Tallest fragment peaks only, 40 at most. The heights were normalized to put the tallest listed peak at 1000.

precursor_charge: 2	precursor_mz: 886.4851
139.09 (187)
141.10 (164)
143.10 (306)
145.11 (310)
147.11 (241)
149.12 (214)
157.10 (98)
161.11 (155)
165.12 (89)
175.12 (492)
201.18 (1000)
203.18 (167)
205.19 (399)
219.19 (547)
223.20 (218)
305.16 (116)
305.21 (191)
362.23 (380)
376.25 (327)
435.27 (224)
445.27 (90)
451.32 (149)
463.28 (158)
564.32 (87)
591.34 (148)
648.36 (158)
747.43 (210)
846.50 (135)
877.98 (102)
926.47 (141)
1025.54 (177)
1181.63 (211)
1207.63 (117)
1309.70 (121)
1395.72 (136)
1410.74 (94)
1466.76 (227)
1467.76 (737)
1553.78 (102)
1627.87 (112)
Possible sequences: {"[+304.2054]-GTQGVVTNFEIFR": "99%"}
Modifications: an iTRAQ 8-plex tag on the N-terminus
Calculated mass: 1770.9571 Da
Explained intensity: 35%
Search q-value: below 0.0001
Source protein: Eukaryotic translation initiation factor 3 subunit B (EIF3B, A0A3Q1EAN6)
Protein positions: 403-415
Order not fixed by the main ion series: T7-F9, I11-F12
Identified fragments: 175.12 y1; 305.16 y2-NH3; 305.21 whole tag; 362.23 b1; 435.27 y3; 445.27 b2-H2O; 463.28 b2; 564.32 y4; 591.34 b3; 648.36 b4; 747.43 b5; 846.50 b6; 877.98 prec-NH3++; 926.47 y7; 1025.54 y8; 1181.63 y10; 1309.70 y11; 1410.74 y12

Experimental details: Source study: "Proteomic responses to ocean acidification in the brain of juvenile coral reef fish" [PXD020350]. The biological source of the sample is Acanthochromis polyacanthus. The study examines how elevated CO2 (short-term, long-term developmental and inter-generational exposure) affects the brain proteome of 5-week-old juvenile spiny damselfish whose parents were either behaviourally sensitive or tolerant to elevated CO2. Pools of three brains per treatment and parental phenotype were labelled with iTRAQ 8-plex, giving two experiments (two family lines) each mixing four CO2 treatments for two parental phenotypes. Sample details: material: whole brain; time: juvenile, 5 weeks old; extract: protein, tryptic peptides, SCX fractionated; mixed channels: control and elevated CO2 (short-term, long-term, inter-generational) for sensitive and tolerant parental phenotypes. The peptides result from digestion with trypsin. What were the spectra measured on? Q Exactive HF.